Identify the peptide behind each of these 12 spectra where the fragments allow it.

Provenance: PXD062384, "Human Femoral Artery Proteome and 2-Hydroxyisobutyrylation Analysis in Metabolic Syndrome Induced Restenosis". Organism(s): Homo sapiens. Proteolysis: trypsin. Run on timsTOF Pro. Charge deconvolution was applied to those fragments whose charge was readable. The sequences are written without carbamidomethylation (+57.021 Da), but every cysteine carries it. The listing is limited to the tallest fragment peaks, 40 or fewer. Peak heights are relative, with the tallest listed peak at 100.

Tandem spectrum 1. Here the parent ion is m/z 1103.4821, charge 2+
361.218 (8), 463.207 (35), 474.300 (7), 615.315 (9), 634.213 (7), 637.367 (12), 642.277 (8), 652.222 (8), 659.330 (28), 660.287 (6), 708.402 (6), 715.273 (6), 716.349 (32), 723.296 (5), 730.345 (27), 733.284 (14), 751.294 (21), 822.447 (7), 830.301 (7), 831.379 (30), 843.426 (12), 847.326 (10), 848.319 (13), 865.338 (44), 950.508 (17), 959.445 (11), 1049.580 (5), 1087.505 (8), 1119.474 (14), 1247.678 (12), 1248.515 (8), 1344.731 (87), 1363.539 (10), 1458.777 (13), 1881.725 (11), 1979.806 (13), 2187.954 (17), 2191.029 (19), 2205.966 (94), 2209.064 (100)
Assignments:
  1119.474 y_10
  1248.515 y_11
  1087.505 b_9
  2205.966 precursor
Candidate: NEKSEQLEEAM[Oxidation]NAHSEESK - 60%

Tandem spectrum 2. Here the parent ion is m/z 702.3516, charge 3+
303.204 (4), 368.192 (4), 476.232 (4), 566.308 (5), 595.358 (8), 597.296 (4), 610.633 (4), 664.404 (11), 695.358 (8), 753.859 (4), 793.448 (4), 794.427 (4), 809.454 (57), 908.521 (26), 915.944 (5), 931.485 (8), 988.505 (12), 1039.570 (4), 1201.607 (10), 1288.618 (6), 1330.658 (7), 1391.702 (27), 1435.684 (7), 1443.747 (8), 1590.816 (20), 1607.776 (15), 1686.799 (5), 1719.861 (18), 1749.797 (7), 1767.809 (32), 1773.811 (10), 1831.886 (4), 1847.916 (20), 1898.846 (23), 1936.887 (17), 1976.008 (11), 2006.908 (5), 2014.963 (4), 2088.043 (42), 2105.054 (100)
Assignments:
  566.308 y_4
  695.358 y_5
  794.427 y_6
  931.485 y_7
  988.505 y_8
  1201.607 y_11
  1330.658 y_12
  1443.747 y_13
  1590.816 y_14
  1719.861 y_15
  1847.916 y_16
  1976.008 y_17
  915.944 y_16-NH3(2+)
  368.192 b_3-H2O
  2105.054 precursor
Candidate: EKQEFLEGGVGHVEMLFR - 99%

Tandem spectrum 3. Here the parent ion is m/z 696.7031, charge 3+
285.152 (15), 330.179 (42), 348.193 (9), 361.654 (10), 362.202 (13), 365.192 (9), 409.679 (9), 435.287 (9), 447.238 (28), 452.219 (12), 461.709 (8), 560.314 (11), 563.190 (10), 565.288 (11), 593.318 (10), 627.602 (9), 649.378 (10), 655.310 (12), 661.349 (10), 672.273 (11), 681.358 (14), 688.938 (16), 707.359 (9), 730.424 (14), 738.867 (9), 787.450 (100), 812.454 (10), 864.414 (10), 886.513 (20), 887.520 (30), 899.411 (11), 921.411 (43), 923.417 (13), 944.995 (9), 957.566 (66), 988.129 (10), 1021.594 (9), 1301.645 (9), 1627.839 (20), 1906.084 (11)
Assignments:
  447.238 y_3
  560.314 y_4
  730.424 y_6
  787.450 y_7
  886.513 y_8
  957.566 y_9
  1627.839 y_16
  348.193 b_3
  921.411 b_9
  1301.645 b_13
  330.179 b_3-H2O
Candidate: VTFLCGDAGPLAVGAVIYHK - 90%

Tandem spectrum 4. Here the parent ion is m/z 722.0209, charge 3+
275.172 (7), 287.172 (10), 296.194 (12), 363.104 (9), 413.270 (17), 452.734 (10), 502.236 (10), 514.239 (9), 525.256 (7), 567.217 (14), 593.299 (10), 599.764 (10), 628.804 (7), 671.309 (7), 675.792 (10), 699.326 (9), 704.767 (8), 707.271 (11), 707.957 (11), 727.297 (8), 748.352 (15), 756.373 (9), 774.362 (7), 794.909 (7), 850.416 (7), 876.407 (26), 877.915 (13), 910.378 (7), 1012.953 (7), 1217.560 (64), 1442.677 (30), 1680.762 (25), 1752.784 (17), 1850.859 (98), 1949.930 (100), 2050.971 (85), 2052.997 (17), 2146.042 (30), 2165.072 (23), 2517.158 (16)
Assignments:
  275.172 y_2
  1680.762 y_14
  876.407 y_15(2+)
  1850.859 y_16
  1949.930 y_17
  2050.971 y_18
  296.194 b_3-H2O
  452.734 b_9-NH3(2+)
Candidate: ITVVAGEHNIEETEHTEQK - 90%

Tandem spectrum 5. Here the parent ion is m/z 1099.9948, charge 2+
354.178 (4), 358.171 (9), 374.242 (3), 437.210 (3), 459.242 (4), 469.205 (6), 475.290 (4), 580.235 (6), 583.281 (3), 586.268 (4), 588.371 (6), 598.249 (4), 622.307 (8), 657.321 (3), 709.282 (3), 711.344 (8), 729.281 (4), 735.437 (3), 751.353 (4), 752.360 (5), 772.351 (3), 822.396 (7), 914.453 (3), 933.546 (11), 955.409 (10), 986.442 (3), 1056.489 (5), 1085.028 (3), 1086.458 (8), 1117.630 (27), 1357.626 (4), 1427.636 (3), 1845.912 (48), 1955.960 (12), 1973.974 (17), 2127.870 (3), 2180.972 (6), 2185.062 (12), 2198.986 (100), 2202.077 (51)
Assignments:
  459.242 y_3
  622.307 y_4
  751.353 y_5
  822.396 y_6
  1056.489 y_8
  1427.636 y_12
  586.268 b_5
  772.351 b_6
  2198.986 precursor
Candidate: VELEDWAGNEAYAEYHFR - 90%

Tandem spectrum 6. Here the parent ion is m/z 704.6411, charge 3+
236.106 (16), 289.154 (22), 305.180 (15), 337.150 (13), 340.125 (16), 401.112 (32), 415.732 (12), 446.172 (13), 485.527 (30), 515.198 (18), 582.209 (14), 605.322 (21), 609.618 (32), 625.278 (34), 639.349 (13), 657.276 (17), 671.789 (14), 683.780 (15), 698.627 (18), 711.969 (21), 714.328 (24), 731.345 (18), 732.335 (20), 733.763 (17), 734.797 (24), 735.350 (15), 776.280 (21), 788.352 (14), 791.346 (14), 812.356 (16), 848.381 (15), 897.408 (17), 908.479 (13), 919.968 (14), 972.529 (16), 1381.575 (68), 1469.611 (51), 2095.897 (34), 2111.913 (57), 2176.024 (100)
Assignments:
  812.356 y_7
  1381.575 y_12
  734.797 y_13(2+)
  791.346 y_14(2+)
  731.345 b_6
  401.112 b_3-NH3
  698.627 precursor-H2O(3+)
  2111.913 precursor
Candidate: QCELLSPCTPNPCEHGGR - 60%

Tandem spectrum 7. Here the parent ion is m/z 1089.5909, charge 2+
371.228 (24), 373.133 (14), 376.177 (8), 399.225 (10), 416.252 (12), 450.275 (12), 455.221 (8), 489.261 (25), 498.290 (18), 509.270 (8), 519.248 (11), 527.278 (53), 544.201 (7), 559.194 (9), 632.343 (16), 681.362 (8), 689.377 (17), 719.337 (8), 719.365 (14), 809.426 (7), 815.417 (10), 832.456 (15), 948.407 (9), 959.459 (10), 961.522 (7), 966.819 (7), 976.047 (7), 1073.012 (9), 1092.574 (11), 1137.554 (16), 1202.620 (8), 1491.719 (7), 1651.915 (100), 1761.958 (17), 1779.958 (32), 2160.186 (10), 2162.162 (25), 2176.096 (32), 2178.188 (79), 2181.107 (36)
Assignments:
  519.248 y_4
  632.343 y_5
  719.365 y_6
  832.456 y_7
  1202.620 y_10
  1651.915 y_15
  1779.958 y_16
  399.225 b_4
  527.278 b_5
  681.362 b_7
  815.417 y_7-NH3
  1761.958 y_16-H2O
  509.270 b_5-H2O
  371.228 a_4
  2178.188 precursor
  450.275 int PGPVV
Candidate: VEAVQPGPVVELQLSLSQER - 90%

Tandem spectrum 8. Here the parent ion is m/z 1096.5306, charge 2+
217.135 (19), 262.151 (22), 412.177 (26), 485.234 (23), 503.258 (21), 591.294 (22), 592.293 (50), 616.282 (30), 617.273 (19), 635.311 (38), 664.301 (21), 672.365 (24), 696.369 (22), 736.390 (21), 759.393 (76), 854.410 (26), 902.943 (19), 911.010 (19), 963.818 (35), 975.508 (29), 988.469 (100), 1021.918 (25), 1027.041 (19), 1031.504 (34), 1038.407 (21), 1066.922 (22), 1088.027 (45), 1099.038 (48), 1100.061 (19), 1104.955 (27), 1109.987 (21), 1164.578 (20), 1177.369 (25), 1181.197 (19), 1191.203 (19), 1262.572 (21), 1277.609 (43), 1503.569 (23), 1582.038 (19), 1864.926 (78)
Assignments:
  591.294 y_5
  759.393 y_7
  1031.504 y_10
  1277.609 y_12
  635.311 b_6-H2O
  1088.027 precursor-NH3(2+)
Candidate: EQAPNLVYM[Oxidation]VTGNPASDEIK - 60%

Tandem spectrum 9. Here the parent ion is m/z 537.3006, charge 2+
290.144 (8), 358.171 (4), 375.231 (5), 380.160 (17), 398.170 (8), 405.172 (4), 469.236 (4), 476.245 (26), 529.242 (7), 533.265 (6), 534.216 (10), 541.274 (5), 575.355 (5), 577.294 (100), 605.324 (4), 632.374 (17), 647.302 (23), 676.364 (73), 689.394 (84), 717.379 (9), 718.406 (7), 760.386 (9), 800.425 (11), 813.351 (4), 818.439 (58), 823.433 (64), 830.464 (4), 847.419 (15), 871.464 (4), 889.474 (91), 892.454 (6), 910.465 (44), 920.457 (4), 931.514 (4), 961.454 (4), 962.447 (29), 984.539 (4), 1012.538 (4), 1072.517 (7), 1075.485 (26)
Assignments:
  375.231 y_3
  575.355 y_5
  632.374 y_6
  689.394 y_7
  818.439 y_8
  889.474 y_9
  800.425 y_8-H2O
  871.464 y_9-H2O
  984.539 y_10-H2O
Candidate: ALAEGGSILSR - 99%

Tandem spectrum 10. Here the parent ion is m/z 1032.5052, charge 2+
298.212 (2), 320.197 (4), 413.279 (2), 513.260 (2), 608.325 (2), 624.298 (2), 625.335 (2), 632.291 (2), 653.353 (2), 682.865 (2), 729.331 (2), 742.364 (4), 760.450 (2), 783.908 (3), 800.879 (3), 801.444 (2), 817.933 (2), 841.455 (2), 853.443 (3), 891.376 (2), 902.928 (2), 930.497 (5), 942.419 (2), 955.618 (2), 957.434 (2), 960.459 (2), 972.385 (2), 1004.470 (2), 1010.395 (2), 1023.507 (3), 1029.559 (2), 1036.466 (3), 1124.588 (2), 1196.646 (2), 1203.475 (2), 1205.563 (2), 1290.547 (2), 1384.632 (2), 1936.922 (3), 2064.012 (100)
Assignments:
  1205.563 y_10
  930.497 b_9
  1029.559 b_10
  902.928 y_16-NH3(2+)
  742.364 b_7-H2O
  841.455 b_8-H2O
  1023.507 precursor-H2O(2+)
  2064.012 precursor
Candidate: KNLDSTTVAVHGEEIYCK - 60%

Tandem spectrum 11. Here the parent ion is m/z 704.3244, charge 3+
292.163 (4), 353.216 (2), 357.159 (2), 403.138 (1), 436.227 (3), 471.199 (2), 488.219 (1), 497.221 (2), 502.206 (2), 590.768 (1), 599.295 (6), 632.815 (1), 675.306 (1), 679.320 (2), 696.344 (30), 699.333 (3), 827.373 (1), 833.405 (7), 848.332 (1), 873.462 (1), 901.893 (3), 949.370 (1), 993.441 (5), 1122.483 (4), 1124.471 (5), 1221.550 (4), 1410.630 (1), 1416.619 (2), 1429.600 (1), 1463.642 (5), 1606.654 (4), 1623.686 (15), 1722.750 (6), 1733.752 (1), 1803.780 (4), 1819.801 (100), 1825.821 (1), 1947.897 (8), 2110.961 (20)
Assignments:
  436.227 y_3
  599.295 y_4
  696.344 y_5
  833.405 y_6
  993.441 y_7
  497.221 y_7(2+)
  1122.483 y_8
  1221.550 y_9
  675.306 y_10(2+)
  1463.642 y_11
  1623.686 y_12
  1722.750 y_13
  1819.801 y_14
  1947.897 y_15
  292.163 b_2
  679.320 y_5-NH3
  1606.654 y_12-NH3
  901.893 y_14-NH3(2+)
  2110.961 precursor
  357.159 int PVC
  403.138 int CNQ
  471.199 int PVCN
  502.206 int VCNQ
Candidate: YKPVCNQVECHPYFNR - 99%

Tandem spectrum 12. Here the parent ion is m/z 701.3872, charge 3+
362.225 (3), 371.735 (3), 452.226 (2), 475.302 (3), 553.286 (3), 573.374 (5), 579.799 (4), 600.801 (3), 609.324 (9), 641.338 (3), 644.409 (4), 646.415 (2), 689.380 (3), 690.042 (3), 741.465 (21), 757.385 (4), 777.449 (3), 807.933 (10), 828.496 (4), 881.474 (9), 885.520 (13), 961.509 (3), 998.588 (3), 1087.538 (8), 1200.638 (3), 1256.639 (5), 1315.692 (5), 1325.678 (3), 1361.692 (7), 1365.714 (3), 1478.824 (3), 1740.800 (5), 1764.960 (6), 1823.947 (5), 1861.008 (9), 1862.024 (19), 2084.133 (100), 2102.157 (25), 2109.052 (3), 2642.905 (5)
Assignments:
  573.374 y_5
  644.409 y_6
  741.465 y_7
  828.496 y_8
  885.520 y_9
  998.588 y_10
  807.933 y_16(2+)
  881.474 y_17(2+)
  1861.008 y_18
  609.324 b_11(2+)
  1361.692 b_13
  362.225 y_7-H2O(2+)
  777.449 b_7-H2O
  1087.538 b_10-NH3
  1200.638 b_11-NH3
  600.801 b_11-NH3(2+)
  1256.639 b_12-H2O
  1823.947 b_18-NH3
  2102.157 precursor
  1862.024 y_18 isotope
Candidate: QLVFHIGHGDLGSPAVLVSR - 90%